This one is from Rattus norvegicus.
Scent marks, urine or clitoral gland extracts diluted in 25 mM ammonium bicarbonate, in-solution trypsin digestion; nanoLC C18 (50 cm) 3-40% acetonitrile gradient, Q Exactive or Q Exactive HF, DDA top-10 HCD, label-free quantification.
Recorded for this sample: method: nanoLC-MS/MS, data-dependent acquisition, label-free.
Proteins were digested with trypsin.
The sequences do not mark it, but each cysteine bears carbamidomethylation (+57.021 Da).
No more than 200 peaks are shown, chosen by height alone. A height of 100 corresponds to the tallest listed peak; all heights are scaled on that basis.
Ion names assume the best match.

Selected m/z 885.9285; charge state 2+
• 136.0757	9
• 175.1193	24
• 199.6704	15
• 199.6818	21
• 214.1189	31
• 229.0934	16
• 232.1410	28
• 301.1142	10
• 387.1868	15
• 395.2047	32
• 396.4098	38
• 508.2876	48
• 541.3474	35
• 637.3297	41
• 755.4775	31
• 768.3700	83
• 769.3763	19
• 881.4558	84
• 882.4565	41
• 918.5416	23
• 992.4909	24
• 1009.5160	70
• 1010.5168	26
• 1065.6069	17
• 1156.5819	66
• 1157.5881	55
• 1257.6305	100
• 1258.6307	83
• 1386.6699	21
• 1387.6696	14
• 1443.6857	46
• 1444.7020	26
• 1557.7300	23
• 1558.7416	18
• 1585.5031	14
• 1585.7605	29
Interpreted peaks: 136.0757 is immonium Y; 175.1193 is y1; 214.1189 is b2; 229.0934 is int(NN); 232.1410 is y2; 301.1142 is int(NGE); 395.2047 is y3; 508.2876 is y4; 637.3297 is y5; 768.3700 is y6; 769.3763 is y6 13C; 881.4558 is y7; 882.4565 is y7 13C; 992.4909 is y8-NH3; 1009.5160 is y8; 1010.5168 is y8 13C; 1156.5819 is y9; 1157.5881 is y9 13C; 1257.6305 is y10; 1258.6307 is y10 13C; 1386.6699 is y11; 1387.6696 is y11 13C; 1443.6857 is y12; 1557.7300 is y13; 1558.7416 is y13 13C
Proposed sequence: VNNGETFQLMELYGR - 99%
PTMs: none | Calculated mass: 1769.8407 Da | Error: +1.0 ppm | Matched intensity: 79% | Bond coverage: 13 of 14 | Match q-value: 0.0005 | Protein: Alpha-2u globulin (Obp3, Q63213) | Protein positions: 127-141 | Species: Rattus norvegicus | Measured neutral mass: 1769.842 Da | Specificity: one end was not made by the enzyme